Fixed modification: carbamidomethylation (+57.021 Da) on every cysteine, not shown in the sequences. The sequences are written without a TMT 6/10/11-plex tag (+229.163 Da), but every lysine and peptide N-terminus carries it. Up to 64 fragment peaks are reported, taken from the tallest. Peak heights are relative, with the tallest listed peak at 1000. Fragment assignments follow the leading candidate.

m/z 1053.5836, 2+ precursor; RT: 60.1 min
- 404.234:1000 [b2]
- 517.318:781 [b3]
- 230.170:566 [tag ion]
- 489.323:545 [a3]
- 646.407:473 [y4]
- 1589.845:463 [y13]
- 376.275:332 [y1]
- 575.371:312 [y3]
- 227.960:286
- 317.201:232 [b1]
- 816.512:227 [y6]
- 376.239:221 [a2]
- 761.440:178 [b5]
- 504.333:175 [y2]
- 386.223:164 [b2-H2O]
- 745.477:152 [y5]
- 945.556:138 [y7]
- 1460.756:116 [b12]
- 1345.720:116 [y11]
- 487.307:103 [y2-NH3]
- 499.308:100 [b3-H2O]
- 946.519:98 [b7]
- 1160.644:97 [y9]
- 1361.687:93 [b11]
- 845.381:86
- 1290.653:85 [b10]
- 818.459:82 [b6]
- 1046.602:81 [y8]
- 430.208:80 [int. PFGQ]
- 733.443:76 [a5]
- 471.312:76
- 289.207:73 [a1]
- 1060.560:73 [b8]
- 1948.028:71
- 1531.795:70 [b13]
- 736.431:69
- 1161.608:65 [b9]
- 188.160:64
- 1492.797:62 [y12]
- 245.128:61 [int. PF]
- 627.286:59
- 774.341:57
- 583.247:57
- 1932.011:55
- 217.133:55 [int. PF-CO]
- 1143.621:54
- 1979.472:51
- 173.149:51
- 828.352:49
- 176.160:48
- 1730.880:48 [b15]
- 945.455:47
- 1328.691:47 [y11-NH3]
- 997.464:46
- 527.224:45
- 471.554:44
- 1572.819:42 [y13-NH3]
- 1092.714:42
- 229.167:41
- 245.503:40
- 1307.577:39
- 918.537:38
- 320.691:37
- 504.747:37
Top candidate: SSIPFGQNTEAVAAQK - 99%
Calculated mass: 2105.1523 Da | Precursor error: +0.2 ppm | Share of listed intensity explained: 83% | Cleavages seen: 15 of 15 | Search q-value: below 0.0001 | Observed mass: 2105.153 Da | Residues whose order the peaks leave open: none

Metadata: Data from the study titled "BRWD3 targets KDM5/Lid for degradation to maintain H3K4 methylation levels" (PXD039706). Sample organism: Drosophila melanogaster. Sample details: material: embryos; time: 18-24 h after egg laying; extract: anti-HA immunoprecipitation; mixed conditions: BRWD3-HA IP and Oregon-R control IP, 3 replicates each. The protease here was trypsin. The instrument was Orbitrap Fusion, and the fragmentation method was HCD.